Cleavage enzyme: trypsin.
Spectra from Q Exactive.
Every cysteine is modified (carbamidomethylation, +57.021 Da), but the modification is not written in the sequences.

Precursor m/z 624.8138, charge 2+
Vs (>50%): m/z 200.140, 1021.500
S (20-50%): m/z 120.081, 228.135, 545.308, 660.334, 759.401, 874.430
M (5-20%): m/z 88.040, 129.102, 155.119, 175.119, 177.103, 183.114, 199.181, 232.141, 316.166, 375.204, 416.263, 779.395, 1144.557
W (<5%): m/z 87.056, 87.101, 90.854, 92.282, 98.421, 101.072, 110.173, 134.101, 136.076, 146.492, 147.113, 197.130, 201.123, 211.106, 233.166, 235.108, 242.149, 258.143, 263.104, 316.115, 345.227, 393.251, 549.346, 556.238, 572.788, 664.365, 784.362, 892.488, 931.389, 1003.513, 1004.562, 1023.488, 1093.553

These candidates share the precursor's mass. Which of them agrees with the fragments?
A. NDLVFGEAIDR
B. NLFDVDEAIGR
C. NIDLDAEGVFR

B
A count of matched b and y ions gives 2 for A, 11 for B and 3 for C.

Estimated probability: 0.99
Peak assignments:
200.140	a(2)
1021.500	y(9)
874.430	y(8)
120.081	imm F
759.401	y(7)
228.135	b(2)
660.334	y(6)
545.308	y(5)
375.204	b(3)
88.040	imm D
416.263	y(4)
175.119	y(1)
232.141	y(2)
316.115	int. DEA
263.104	int. FD
345.227	y(3)
242.149	int. AIG
87.056	a(1)
235.108	int. FD-28
211.106	b(2)-17